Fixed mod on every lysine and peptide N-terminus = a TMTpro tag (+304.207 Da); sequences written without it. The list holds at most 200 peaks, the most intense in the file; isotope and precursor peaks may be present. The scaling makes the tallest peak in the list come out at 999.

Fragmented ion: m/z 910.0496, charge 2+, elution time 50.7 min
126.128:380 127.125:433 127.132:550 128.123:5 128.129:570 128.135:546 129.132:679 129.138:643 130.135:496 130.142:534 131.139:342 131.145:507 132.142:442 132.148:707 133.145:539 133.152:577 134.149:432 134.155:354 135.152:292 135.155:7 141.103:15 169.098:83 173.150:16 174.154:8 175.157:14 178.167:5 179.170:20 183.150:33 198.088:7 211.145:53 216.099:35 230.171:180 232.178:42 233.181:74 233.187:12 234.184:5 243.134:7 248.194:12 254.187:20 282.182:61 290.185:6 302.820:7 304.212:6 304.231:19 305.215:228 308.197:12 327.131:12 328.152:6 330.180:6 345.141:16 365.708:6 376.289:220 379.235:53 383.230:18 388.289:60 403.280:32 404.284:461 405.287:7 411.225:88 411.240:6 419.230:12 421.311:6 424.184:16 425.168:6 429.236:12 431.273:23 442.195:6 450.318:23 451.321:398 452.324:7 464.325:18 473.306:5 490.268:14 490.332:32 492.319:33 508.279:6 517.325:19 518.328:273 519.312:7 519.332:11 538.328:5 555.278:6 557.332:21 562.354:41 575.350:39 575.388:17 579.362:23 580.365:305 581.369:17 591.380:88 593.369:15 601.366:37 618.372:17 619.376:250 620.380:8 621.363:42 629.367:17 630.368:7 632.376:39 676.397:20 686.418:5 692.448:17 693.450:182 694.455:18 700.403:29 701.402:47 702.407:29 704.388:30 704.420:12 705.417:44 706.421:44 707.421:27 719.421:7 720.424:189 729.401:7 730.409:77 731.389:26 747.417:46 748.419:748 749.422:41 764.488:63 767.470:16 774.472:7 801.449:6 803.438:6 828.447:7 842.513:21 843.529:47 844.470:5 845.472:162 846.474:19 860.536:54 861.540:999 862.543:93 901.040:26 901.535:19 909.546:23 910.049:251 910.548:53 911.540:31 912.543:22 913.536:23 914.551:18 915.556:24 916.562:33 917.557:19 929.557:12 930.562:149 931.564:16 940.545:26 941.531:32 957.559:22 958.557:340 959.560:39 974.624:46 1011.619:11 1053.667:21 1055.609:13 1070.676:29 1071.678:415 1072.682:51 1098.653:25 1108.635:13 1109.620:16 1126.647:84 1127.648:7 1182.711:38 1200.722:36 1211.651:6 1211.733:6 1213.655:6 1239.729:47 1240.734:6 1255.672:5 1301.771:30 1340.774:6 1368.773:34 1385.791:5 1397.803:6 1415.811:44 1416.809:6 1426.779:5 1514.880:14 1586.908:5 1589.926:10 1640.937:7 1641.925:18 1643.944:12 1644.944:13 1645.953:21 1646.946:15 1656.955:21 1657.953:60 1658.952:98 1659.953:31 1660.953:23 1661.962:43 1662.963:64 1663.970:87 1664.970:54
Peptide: VNTEPLPAIEK 99%
Modifications: only the fixed ones; Formula: C70[13C]14H141N15[15N]4O24; Calculated monoisotopic mass: 1818.0748 Da; Measured neutral mass: 1818.085 Da; Residues the ladder does not order: none
Peak identities:
reporter ion: 126.128
reporter ion: 127.125
reporter ion: 127.132
reporter ion: 128.123
reporter ion: 128.129
reporter ion: 128.135
reporter ion: 129.132
reporter ion: 129.138
reporter ion: 130.135
reporter ion: 130.142
reporter ion: 131.139
reporter ion: 131.145
reporter ion: 132.142
reporter ion: 132.148
reporter ion: 133.145
reporter ion: 133.152
reporter ion: 134.149
reporter ion: 134.155
reporter ion: 135.152
reporter ion: 135.155
int. PA-CO: 141.103
int. PA: 169.098
int. PL-CO: 183.150
int. NT-H2O: 198.088
int. PL: 211.145
int. NT: 216.099
int. IE: 243.134
int. LPA: 282.182
intact tag: 305.215
int. PLP: 308.197
int. NTE-H2O: 327.131
int. TEP: 328.152
int. NTE: 345.141
a_1: 376.289
int. PLPA: 379.235
b_1: 404.284
b_1 iso1: 405.287
int. PAIE: 411.225
y_5^2+: 431.273
int. NTEP: 442.195
y_1: 451.321
y_1 iso1: 452.324
a_2: 490.332
int. PLPAI: 492.319
b_2: 518.328
b_2 iso1: 519.332
y_2-H2O: 562.354
y_2: 580.365
y_2 iso1: 581.369
a_3: 591.380
b_3-H2O: 601.366
b_3: 619.376
b_3 iso1: 620.380
int. PLPAIE: 621.363
y_3: 693.450
y_3 iso1: 694.455
a_4: 720.424
b_4-H2O: 730.409
b_4-NH3: 731.389
b_4: 748.419
b_4 iso1: 749.422
y_4: 764.488
b_5-NH3: 828.447
y_5-H2O: 843.529
b_5: 845.472
b_5 iso1: 846.474
y_5: 861.540
y_5 iso1: 862.543
parent-H2O^2+: 901.040
parent-H2O^2+ iso1: 901.535
parent^2+: 910.049
parent^2+ iso1: 910.548
a_6: 930.562
a_6 iso1: 931.564
b_6-H2O: 940.545
b_6-NH3: 941.531
b_6: 958.557
b_6 iso1: 959.560
y_6: 974.624
y_7-H2O: 1053.667
b_7: 1055.609
y_7: 1071.678
y_7 iso1: 1072.682
a_8: 1098.653
b_8-H2O: 1108.635
b_8-NH3: 1109.620
b_8: 1126.647
b_8 iso1: 1127.648
y_8-H2O: 1182.711
y_8: 1200.722
a_9: 1211.733
b_9: 1239.729
b_9 iso1: 1240.734
y_9: 1301.771
a_10: 1340.774
b_10: 1368.773
y_10-H2O: 1397.803
y_10: 1415.811
y_10 iso1: 1416.809

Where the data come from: Taxon: Mus musculus. Sample conditions: run type: fraction series; material: liver; fraction: 40. The peptides result from digestion with trypsin. MS2 spectra: HCD, acquired on Orbitrap Exploris 480.